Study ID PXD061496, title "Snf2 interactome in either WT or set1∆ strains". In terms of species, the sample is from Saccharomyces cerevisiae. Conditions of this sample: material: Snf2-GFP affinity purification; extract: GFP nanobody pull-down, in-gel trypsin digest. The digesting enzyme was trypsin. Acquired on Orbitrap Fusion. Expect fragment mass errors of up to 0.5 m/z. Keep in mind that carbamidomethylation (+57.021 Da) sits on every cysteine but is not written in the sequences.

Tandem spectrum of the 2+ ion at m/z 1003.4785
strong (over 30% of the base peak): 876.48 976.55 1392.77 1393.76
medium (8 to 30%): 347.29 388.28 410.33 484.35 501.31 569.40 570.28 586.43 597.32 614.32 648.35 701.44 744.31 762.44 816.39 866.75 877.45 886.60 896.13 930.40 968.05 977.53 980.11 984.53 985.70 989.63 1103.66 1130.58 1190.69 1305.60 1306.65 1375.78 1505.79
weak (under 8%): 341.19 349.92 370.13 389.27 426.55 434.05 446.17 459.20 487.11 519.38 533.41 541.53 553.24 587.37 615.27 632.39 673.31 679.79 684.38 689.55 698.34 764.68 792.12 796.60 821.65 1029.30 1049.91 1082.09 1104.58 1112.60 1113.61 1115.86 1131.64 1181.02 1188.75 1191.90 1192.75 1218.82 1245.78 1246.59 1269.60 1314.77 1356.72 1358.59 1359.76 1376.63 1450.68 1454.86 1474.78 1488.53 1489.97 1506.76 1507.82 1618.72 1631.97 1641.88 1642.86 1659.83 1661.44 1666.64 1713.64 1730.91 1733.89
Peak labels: 347.29 [y3]; 533.41 [y5]; 648.35 [y6]; 762.44 [y7]; 876.48 [y8]; 989.63 [y9]; 1103.66 [y10]; 1190.69 [y11]; 1305.60 [y12]; 1392.77 [y13]; 1505.79 [y14]; 388.28 [b3]; 501.31 [b4]; 614.32 [b5]; 701.44 [b6]; 816.39 [b7]; 1130.58 [b10]; 1358.59 [b12]; 1659.83 [b15]; 1730.91 [b16]; 484.35 [b4-NH3]; 597.32 [b5-NH3]; 684.38 [b6-NH3]; 886.60 [b8-NH3]; 1112.60 [b10-H2O]; 1113.61 [b10-NH3]; 1641.88 [b15-H2O]; 1642.86 [b15-NH3]; 586.43 [a5]; 389.27 [b3 iso1]; 615.27 [b5 iso1]; 877.45 [y8 iso1]; 1104.58 [y10 iso1]; 1131.64 [b10 iso1]; 1306.65 [y12 iso1]; 1359.76 [b12 iso1]; 1393.76 [y13 iso1]; 1506.76 [y14 iso1]
Candidate sequences: {"CLNLISDSNINNS(+27.99)SVAEK": 0.75, "CLNLISDSNINNSS(+27.99)VAEK": 0.15}
Protein: SWI/SNF complex subunit SWI3 (SWI3, P32591) | Residues: 743-760 | Neutral mass: 2004.942 Da